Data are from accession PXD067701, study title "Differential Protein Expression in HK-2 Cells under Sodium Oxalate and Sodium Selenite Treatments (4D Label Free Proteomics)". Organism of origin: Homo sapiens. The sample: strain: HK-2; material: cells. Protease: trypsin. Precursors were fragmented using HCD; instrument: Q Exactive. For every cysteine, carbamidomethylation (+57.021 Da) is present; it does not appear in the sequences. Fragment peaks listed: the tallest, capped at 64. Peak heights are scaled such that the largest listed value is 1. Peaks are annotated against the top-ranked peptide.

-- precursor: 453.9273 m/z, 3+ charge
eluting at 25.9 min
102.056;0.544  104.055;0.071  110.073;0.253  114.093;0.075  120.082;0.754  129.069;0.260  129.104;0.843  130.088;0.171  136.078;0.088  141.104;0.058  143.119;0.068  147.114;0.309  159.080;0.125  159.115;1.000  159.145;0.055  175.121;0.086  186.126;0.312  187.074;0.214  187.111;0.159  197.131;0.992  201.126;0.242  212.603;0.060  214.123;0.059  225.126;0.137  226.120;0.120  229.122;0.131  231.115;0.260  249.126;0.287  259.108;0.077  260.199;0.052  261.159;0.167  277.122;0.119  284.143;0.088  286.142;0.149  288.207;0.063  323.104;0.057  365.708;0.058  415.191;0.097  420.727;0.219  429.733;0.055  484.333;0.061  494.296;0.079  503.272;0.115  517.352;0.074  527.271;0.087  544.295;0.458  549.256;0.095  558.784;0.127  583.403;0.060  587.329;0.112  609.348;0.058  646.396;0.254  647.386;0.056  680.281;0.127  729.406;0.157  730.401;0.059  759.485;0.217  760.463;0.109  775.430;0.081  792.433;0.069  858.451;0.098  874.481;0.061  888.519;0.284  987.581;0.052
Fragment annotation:
- y1 +K, 147.114
- y4 +TLR, 517.352
- y5 +E, 646.396
- y6 +I, 759.485
- y7 +E, 888.519
- y8 +V, 987.581
- y8^2+, 494.296
- y10^2+ +DA, 587.329
- b2 +SV, 187.111
- y1-18, 129.104
- y1-17, 130.088
- a2, 159.115
- internal VDA, 286.142
- immonium E, 102.056
Suggested sequence: SVDAVEIETLRK
How sure: 0.99
Modifications: none
Molecular formula: C58H102N16O21
Precursor error: +14.3 ppm
Share of listed intensity explained: 36%
Backbone bonds with an ion: 7 of 11
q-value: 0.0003
From protein: General transcription factor II-I (GTF2I, P78347)
Residues: 103-114